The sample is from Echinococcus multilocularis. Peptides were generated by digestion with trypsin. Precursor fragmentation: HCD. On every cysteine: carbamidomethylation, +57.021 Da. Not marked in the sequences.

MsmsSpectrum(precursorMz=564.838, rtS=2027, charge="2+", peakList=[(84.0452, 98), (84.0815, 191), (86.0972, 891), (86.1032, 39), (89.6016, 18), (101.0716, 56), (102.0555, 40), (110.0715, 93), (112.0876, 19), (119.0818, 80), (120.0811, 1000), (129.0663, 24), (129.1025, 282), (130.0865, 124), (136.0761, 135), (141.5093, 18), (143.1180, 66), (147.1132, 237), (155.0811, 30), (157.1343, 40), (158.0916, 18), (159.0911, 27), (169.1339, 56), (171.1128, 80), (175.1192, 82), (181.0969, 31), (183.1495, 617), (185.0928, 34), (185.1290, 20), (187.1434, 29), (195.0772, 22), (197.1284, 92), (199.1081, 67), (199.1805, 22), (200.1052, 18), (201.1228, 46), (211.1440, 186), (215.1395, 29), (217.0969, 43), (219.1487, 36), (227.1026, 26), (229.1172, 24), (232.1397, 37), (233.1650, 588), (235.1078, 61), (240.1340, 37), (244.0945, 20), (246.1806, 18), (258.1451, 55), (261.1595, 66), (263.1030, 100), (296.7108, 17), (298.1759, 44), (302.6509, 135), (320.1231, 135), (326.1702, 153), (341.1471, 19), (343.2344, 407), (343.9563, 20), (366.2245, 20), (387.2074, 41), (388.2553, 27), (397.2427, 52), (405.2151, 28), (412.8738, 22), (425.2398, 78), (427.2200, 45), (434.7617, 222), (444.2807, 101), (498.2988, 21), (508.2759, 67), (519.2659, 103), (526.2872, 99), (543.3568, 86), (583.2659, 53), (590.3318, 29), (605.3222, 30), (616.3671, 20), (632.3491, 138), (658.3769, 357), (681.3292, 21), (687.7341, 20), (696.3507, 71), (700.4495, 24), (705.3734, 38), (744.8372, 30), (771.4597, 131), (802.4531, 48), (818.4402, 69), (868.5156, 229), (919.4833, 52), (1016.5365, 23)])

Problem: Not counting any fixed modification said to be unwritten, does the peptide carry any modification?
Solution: Modifications to report: none.

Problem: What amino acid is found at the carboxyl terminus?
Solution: That is lysine (K).

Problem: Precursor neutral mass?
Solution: It is 1127.661 Da, since (m/z − 1.00728) × 2 gives that value.

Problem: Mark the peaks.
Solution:
immonium K-NH3: 84.08
immonium L/I: 86.10
immonium F: 120.08
y1-H2O: 129.10
y1-NH3: 130.09
y1: 147.11
int PV-CO: 169.13
int TP-CO: 171.11
int TP-H2O: 181.10
int IP-CO: 183.15
int PV: 197.13
int TP: 199.11
int VT: 201.12
int IP: 211.14
int ID: 229.12
a2: 233.17
y2: 246.18
b2: 261.16
int VTP: 298.18
int PID: 326.17
y3: 343.23
int VTPV: 397.24
int PIDV: 425.24
y8(2+): 434.76
y4: 444.28
int PIDVT: 526.29
y5: 543.36
y6: 658.38
y7: 771.46
y8: 868.52

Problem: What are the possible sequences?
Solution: FIPIDVTPVK
Match confidence: high